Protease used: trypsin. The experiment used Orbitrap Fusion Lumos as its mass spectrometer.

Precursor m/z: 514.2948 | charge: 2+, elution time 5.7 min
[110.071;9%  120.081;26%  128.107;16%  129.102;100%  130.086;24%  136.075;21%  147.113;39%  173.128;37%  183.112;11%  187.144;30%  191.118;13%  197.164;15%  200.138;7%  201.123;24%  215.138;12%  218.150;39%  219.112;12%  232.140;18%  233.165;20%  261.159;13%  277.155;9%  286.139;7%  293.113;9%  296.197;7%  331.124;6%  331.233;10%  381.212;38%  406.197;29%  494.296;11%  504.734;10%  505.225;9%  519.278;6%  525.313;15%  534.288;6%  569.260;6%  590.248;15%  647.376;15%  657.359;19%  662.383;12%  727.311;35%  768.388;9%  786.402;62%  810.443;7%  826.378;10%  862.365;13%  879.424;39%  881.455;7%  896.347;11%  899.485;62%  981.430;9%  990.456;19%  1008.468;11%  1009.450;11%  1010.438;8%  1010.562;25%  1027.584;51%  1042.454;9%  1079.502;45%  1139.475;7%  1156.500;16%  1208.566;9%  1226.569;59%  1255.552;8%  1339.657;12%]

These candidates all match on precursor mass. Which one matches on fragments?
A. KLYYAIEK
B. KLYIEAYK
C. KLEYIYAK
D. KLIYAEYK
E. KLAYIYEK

Candidate C, KLEYIYAK. Matched ions (b and y): 3 for A, 5 for B, 10 for C, 3 for D and 3 for E.

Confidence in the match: confident, 99%
Peak identities: 129.102 -> y1-H2O; 130.086 -> y1-NH3; 136.075 -> imm. Y; 147.113 -> y1; 200.138 -> y2-H2O; 201.123 -> y2-NH3; 218.150 -> y2; 381.212 -> y3; 406.197 -> internal LEY; 494.296 -> y4; 519.278 -> internal LEYI; 534.288 -> b4; 569.260 -> internal EYIY; 647.376 -> b5; 657.359 -> y5; 768.388 -> y6-H2O; 786.402 -> y6; 810.443 -> b6; 899.485 -> y7; 1027.584 -> p